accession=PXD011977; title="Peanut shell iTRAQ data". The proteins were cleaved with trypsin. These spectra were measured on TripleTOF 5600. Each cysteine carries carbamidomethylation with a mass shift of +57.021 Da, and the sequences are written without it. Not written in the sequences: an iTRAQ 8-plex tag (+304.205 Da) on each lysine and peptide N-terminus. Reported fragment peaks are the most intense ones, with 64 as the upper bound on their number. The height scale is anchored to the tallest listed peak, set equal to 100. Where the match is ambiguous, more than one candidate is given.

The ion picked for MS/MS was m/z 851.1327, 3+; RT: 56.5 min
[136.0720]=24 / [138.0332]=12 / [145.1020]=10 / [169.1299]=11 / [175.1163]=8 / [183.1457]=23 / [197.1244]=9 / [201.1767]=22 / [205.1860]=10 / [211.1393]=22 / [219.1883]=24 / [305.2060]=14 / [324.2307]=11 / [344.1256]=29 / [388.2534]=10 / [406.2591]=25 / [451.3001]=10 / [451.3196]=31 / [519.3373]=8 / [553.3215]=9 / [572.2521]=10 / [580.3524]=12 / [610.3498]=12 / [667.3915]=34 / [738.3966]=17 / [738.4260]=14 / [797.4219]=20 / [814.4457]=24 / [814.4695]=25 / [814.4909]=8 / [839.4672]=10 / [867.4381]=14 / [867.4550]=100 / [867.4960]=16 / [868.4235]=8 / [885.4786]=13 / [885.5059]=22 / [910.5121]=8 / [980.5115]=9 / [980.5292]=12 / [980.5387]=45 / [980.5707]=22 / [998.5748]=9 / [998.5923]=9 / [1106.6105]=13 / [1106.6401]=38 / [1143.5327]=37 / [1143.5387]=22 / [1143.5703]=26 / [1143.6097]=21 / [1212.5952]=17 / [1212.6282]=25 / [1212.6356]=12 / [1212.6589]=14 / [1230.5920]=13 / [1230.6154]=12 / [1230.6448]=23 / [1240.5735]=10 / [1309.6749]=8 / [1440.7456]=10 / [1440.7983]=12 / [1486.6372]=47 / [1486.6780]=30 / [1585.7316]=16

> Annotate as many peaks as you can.
y1: 451.3196
y2: 580.3524
y3: 667.3915
y4: 814.4695
y5: 885.5059
y6: 998.5748
b1: 406.2591
b2: 553.3215
b3: 610.3498
b4: 738.3966
b5: 867.4550
b6: 980.5387
b7: 1143.6097
b8: 1230.6448
b10: 1440.7456
y4-NH3: 797.4219
y5-H2O: 867.4960
y6-H2O: 980.5707
b8-H2O: 1212.6282
b9-H2O: 1309.6749
int. PLL: 324.2307

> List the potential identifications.
TFGQEIYSPLLLAFSEK, 0.99

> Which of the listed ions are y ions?
y1, y2, y3, y4, y5 and y6.

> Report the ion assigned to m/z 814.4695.
m/z 814.4695 is labelled y4, which refers to the last 4 residues (FSEK), charge 1+.